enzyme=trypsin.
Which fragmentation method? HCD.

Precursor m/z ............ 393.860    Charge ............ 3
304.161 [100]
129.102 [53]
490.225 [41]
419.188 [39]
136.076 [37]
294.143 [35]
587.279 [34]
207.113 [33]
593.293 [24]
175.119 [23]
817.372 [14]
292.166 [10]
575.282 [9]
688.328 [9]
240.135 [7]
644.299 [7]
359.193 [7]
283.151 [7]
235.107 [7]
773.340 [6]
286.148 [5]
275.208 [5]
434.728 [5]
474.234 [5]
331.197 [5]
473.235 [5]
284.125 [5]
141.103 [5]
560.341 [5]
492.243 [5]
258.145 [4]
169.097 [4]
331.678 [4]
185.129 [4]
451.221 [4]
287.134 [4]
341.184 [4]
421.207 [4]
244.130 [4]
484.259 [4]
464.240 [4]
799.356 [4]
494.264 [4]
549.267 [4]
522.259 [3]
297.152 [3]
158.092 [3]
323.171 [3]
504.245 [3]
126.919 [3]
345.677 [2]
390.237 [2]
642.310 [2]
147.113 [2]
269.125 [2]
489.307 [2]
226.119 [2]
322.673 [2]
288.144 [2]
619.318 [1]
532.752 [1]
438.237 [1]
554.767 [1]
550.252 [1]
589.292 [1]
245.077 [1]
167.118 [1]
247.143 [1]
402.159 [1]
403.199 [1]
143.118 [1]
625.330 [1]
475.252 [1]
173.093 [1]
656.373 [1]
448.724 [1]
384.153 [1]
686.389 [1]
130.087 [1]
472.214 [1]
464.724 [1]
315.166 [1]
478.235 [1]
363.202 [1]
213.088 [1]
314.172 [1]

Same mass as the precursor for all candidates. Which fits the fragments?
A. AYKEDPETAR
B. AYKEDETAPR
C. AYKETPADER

(C)

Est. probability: 99%
Marked peaks: 304.161 is y2, 490.225 is y4, 419.188 is y3, 136.076 is imm Y, 294.143 is y5^2, 587.279 is y5, 207.113 is a2, 593.293 is b5, 175.119 is y1, 817.372 is y7, 292.166 is internal-YK, 575.282 is b5-H2O, 688.328 is y6, 240.135 is internal-KE-H2O, 359.193 is internal-KET, 235.107 is b2, 286.148 is y2-H2O, 474.234 is b4-H2O, 473.235 is y8^2, 284.125 is internal-PAD, 141.103 is internal-PA-CO, 492.243 is b4, 258.145 is internal-KE, 169.097 is internal-PA, 287.134 is y2-NH3, 341.184 is internal-KET-H2O, 421.207 is internal-YKE, 799.356 is y7-H2O, 522.259 is internal-YKET, 297.152 is b5^2, 158.092 is y1-NH3, 345.677 is b6^2, 288.144 is b5-H2O^2, 554.767 is y9^2, 245.077 is internal-DE, 402.159 is y3-NH3, 403.199 is internal-YKE-H2O, 472.214 is y4-H2O, 464.724 is y8-NH3^2, 363.202 is b3